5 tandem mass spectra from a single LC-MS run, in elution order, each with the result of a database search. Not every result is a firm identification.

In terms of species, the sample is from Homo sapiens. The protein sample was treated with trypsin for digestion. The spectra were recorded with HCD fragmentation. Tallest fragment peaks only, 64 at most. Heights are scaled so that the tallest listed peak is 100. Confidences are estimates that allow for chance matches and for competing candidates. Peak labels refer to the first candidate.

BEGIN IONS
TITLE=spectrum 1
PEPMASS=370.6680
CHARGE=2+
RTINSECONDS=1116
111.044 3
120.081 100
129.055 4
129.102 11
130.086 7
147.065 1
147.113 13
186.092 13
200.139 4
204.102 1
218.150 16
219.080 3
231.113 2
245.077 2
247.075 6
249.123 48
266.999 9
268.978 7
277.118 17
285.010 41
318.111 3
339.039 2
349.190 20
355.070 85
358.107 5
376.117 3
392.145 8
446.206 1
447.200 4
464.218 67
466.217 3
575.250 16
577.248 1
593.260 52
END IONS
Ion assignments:
147.113 y1
218.150 y2
349.190 y3
464.218 y4
593.260 y5
277.118 b2
392.145 b3
129.102 y1-H2O
130.086 y1-NH3
200.139 y2-H2O
446.206 y4-H2O
575.250 y5-H2O
249.123 a2
219.080 int. DM-CO
245.077 int. ED
247.075 int. DM
318.111 int. DMA
358.107 int. EDM-H2O
376.117 int. EDM
120.081 immonium F
Candidate sequences:
#1 FEDMAK: 0.99
Share of listed intensity explained: 70%
Neutral mass: 739.321 Da

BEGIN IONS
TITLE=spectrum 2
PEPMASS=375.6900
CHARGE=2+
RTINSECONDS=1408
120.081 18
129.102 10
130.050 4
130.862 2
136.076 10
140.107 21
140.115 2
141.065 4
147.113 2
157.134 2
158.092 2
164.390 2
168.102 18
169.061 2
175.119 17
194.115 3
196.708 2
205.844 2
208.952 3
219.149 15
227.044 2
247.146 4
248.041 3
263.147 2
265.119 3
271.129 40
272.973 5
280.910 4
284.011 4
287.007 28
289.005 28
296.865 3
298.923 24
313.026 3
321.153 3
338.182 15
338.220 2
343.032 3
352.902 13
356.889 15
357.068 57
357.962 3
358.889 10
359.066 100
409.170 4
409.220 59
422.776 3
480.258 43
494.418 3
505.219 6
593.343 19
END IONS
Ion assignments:
175.119 y1
338.182 y2
409.220 y3
480.258 y4
593.343 y5
271.129 b2
158.092 y1-NH3
321.153 y2-NH3
130.050 a1
136.076 immonium Y
Candidate sequences:
#1 (+42.01)-DIAAYR: 0.90
Share of listed intensity explained: 33%
Neutral mass: 749.365 Da

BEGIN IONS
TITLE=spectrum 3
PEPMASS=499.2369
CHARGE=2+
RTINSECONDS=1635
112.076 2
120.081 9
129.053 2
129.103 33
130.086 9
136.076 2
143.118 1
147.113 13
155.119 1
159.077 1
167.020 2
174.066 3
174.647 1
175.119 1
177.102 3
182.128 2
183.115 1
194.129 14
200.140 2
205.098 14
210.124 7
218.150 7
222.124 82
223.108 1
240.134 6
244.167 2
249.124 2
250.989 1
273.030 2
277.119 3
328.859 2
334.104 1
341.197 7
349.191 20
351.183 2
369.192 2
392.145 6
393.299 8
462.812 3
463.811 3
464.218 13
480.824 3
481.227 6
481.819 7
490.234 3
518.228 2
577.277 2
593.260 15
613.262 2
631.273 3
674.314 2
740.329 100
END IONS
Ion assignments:
147.113 y1
218.150 y2
349.191 y3
464.218 y4
593.260 y5
740.329 y6
129.103 y1-H2O
130.086 y1-NH3
200.140 y2-H2O
240.134 b2-H2O
631.273 b5-H2O
490.234 precursor-H2O++
249.124 int. FE-CO
277.119 int. FE
392.145 int. FED
120.081 immonium F
Candidate sequences:
#1 (+42.01)-SKFEDMAK: 0.99
Share of listed intensity explained: 55%
Neutral mass: 996.459 Da

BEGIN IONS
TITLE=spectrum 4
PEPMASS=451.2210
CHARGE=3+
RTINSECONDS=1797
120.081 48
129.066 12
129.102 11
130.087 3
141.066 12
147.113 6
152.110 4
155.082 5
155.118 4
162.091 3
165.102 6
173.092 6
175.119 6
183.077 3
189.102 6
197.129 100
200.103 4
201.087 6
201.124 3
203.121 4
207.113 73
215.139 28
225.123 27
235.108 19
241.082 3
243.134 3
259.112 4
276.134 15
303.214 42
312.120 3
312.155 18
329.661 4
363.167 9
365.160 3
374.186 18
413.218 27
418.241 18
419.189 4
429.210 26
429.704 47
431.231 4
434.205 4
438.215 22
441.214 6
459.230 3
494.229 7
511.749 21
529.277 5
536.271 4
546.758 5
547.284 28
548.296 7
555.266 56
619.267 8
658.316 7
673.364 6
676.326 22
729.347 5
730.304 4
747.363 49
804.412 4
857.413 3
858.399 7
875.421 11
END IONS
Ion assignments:
147.113 y1
303.214 y2
152.110 y2++
418.241 y3
547.284 y4
747.363 y6
374.186 y6++
875.421 y7
438.215 y7++
555.266 y9++
243.134 b2
676.326 b6
129.102 y1-H2O
130.087 y1-NH3
529.277 y4-H2O
329.661 y5-H2O++
729.347 y6-H2O
857.413 y7-H2O
858.399 y7-NH3
429.210 y7-H2O++
429.704 y7-NH3++
225.123 b2-H2O
658.316 b6-H2O
215.139 a2
173.092 int. AE-CO
183.077 int. AE-H2O
200.103 int. QA
201.087 int. AE
207.113 int. AY-CO
235.108 int. AY
363.167 int. AYQ
434.205 int. AYQA
Candidate sequences:
#1 ELAYQAEEDRK: 0.99
Share of listed intensity explained: 61%
Neutral mass: 1350.641 Da

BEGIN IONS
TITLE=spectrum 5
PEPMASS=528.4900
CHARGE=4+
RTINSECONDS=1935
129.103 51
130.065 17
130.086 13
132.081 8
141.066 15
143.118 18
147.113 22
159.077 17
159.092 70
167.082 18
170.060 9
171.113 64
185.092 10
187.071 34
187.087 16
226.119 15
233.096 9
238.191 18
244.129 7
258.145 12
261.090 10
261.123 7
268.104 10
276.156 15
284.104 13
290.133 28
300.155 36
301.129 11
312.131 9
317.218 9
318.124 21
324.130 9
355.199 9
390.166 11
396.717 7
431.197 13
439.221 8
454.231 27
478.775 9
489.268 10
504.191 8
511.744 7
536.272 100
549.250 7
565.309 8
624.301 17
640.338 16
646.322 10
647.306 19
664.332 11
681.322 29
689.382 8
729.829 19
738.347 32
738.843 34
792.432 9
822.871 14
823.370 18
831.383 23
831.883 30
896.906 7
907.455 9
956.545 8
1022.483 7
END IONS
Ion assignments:
147.113 y1
276.156 y2
439.221 y3
536.272 y4
664.332 y5
792.432 y6
396.717 y6++
907.455 y7
454.231 y7++
1022.483 y8
511.744 y8++
171.113 b2
300.155 b3
431.197 b4
129.103 y1-H2O
130.086 y1-NH3
258.145 y2-H2O
646.322 y5-H2O
647.306 y5-NH3
624.301 y11-H2O++
681.322 y12-H2O++
831.883 y14-H2O++
143.118 a2
159.077 int. GE-CO
187.071 int. GE
226.119 int. QP
233.096 int. EM-CO
244.129 int. DK
261.090 int. EM
261.123 int. PY
390.166 int. PYE
504.191 int. GEMW
159.092 immonium W
Candidate sequences:
#1 LGEMWN(+0.98)NTAADDKQPYEK: 0.50
#2 LGEMWNN(+0.98)TAADDKQPYEK: 0.45
Too few site-determining ions to place the modification firmly.
Neutral mass: 2109.931 Da